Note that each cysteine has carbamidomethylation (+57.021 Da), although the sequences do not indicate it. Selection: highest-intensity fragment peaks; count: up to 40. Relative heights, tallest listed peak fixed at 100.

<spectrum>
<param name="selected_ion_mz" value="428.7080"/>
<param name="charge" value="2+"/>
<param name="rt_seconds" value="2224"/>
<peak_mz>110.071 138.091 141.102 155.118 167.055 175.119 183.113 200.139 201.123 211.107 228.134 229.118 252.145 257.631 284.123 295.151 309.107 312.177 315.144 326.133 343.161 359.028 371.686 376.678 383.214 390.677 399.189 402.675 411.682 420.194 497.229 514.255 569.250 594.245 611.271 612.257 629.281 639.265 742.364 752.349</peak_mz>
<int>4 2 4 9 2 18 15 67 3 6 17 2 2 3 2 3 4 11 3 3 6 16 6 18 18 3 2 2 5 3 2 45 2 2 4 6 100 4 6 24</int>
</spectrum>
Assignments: 175.119 [y1 +R], 312.177 [y2 +H], 383.214 [y3 +A], 514.255 [y4 +M], 257.631 [y4++], 629.281 [y5 +D], 315.144 [y5++], 742.364 [y6 +L], 371.686 [y6++], 228.134 [b2 +NL], 343.161 [b3 +D], 295.151 [y2-NH3], 497.229 [y4-NH3], 611.271 [y5-H2O], 612.257 [y5-NH3], 211.107 [b2-NH3], 326.133 [b3-NH3], 200.139 [a2], 420.194 [parent-NH3++], 201.123 [int LD-CO], 229.118 [int LD], 110.071 [immonium H]
Leading candidate: NLDMAHR
Probability correct: 99%
PTMs: none
Chemical formula: C34H57N13O11S
Error: -0.8 ppm
Explained intensity: 74%
Bonds covered: 6 of 6
Order not fixed by the main ion series: none

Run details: Taxonomy: Homo sapiens. Spectra were acquired by HCD fragmentation.